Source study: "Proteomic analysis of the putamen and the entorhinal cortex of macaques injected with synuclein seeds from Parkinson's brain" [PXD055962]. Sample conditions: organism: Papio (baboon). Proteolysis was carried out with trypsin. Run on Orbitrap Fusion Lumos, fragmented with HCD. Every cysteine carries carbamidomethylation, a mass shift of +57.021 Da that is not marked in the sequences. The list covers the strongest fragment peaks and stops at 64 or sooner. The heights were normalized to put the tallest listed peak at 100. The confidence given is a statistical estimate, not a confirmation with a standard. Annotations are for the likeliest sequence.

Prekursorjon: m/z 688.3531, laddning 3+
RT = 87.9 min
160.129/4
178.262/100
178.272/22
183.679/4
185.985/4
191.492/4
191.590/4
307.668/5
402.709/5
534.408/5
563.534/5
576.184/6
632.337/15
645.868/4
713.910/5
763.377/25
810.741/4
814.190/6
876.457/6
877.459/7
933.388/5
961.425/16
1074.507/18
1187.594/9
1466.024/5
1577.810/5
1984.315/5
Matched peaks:
632.34,y5
763.38,y6
876.46,y7
961.43,b8
1074.51,b9
1187.59,b10
307.67,y5-H2O 2+
877.46,y7 isotope
Possible sequences:
1. [Gln->pyro-Glu]-QQSDLDKYIILMTLQDR (very likely, 90%)
Mods: cyclisation to pyroglutamate on the N-terminus
Formula: C90H147N23O30S
Monoisotopic mass: 2062.0405 Da
Mass error: -1.5 ppm
Measured neutral mass: 2062.037 Da